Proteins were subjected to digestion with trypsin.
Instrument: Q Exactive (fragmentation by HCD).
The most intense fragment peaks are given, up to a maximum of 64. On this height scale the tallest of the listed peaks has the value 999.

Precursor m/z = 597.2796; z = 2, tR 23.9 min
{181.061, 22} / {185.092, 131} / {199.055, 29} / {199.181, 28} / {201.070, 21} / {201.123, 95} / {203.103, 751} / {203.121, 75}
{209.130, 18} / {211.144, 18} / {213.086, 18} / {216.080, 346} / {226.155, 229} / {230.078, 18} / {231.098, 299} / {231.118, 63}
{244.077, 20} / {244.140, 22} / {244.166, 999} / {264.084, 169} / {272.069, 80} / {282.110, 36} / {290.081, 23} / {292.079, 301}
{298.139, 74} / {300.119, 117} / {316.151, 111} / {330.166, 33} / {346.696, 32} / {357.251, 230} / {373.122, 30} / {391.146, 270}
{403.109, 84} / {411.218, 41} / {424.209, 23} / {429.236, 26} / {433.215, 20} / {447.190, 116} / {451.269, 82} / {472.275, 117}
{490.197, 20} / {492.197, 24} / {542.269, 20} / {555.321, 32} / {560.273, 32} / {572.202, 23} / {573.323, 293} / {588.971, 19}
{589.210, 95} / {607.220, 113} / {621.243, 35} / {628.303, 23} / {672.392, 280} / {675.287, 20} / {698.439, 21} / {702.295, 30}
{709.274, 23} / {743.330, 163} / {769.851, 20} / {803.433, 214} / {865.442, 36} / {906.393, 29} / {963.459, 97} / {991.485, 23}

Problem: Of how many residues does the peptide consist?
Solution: The peptide has 10 residues.

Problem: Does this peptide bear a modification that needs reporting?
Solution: Yes: carbamidomethylation on C3.

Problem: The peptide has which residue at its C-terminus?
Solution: Lysine, i.e. K.

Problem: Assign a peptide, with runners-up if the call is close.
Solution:
- TEC[Carbamidomethyl]MVTDLPK (confidence 0.99)

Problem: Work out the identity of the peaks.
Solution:
244.166 y2
357.251 y3
472.275 y4
573.323 y5
672.392 y6
803.433 y7
963.459 y8
231.098 b2
621.243 b5
226.155 y2-H2O
213.086 b2-H2O
373.122 b3-H2O
203.103 a2
201.123 internal-VT
203.121 internal-MV-CO
211.144 internal-LP
231.118 internal-MV
264.084 internal-C[Carbamidomethyl]M-CO
272.069 internal-EC[Carbamidomethyl]-H2O
290.081 internal-EC[Carbamidomethyl]
292.079 internal-C[Carbamidomethyl]M
298.139 internal-VTD-H2O
316.151 internal-VTD
330.166 internal-TDL
391.146 internal-C[Carbamidomethyl]MV
429.236 internal-VTDL
447.190 internal-MVTD
492.197 internal-C[Carbamidomethyl]MVT

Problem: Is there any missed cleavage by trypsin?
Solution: None were missed.

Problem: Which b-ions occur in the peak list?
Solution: b2 and b5.

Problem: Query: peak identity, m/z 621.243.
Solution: The ion b5 accounts for m/z 621.243: the first 5 residues (TECMV), charge 1+.